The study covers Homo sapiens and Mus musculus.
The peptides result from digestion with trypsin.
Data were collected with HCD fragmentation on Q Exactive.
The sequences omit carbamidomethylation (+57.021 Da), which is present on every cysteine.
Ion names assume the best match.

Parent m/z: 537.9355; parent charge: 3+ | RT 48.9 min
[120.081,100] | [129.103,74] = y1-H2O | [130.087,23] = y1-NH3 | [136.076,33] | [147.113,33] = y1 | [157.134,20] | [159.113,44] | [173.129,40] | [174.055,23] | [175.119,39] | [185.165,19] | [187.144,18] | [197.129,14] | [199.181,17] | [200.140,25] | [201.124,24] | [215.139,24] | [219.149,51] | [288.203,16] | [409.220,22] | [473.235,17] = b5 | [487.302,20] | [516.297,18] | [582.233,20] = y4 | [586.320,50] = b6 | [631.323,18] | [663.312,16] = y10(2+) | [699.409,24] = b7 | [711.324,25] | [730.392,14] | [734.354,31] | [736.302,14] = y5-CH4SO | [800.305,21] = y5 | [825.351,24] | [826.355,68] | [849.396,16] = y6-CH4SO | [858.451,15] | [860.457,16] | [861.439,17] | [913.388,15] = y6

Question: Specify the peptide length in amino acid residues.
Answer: It contains 13 residues.

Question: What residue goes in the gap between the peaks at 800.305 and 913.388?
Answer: It works out to 113.083, which fits leucine or isoleucine (L/I) (residue mass 113.084).

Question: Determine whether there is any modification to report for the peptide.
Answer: Modified: yes (dioxidation on W9 and oxidation on M12).

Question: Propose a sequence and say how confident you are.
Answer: SAKDALLLW(diox)CQM(ox)K (90%)

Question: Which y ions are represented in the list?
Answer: y1, y4, y5, y6 and y10.

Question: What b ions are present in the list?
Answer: b5, b6 and b7.

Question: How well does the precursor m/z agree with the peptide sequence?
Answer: Against the calculated m/z of 537.9338, the error is +3.1 ppm.

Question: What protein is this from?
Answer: Spectrin beta chain, erythrocytic (SPTB, P11277, Homo sapiens), residues 174 to 186 (shared; other genes: 7).